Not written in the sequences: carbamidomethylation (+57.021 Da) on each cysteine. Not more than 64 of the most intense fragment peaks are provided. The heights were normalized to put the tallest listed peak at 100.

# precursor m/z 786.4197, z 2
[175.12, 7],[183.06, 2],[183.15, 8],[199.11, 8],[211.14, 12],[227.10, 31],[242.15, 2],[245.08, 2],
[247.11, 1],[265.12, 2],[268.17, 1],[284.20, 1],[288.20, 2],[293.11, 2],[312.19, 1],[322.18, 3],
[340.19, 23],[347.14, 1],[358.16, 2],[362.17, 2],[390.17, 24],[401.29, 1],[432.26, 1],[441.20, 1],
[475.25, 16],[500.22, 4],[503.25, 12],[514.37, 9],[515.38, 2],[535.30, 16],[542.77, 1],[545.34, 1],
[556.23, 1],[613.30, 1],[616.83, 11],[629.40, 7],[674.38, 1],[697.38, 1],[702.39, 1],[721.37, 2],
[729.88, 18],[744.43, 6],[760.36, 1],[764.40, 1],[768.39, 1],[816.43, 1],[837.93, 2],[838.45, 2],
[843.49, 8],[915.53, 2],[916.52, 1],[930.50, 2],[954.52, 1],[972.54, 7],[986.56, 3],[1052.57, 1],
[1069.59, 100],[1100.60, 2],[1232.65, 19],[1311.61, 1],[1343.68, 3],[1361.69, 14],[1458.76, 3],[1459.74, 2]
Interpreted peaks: y1 +R = 175.12, y2 +L = 288.20, y3 +L = 401.29, y4 +L = 514.37, y5 +D = 629.40, y6 +D = 744.43, y7 +V = 843.49, y8 +Q[+0.9840] = 972.54, y9 +P = 1069.59, y9²⁺ = 535.30, y10 +Y = 1232.65, y10²⁺ = 616.83, y11 +E = 1361.69, y12 +P = 1458.76, y12²⁺ = 729.88, b2 +LP = 211.14, b3 +E = 340.19, b4 +Y = 503.25, y8-H2O = 954.52, y9-NH3 = 1052.57, y11-H2O = 1343.68, b3-H2O = 322.18, a2 = 183.15, a3 = 312.19, a4 = 475.25, int. PE-CO = 199.11, int. PE = 227.10, int. EY-CO = 265.12, int. EY = 293.11, int. PEY = 390.17, int. PQ[+0.9840]VD = 441.20, int. PQ[+0.9840]VDD = 556.23
Candidate peptides: {"LPEYPQ[+0.9840]VDDLLLR": "99%"}
Molecular formula: C72H114N16O23; Calculated mass: 1570.8243 Da; Share of listed intensity explained: 88%; Backbone bonds with an ion: 12 of 12; Precursor neutral mass: 1570.825 Da

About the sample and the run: Source species: Homo sapiens. Protein amino groups acetylated, ubiquitin removed by USP2 catalytic core, freed lysine amines chemically tagged; ubiquitinated peptides isolated by COFRADIC fractionation; LC-MS/MS on Q Exactive. Sample conditions: run type: fraction series; strain: Jurkat; material: cell lysate; extract: ubiquitinated peptides (COFRADIC enrichment); method: Q Exactive. For digestion, trypsin was used. The technique used to fragment the peptides was HCD.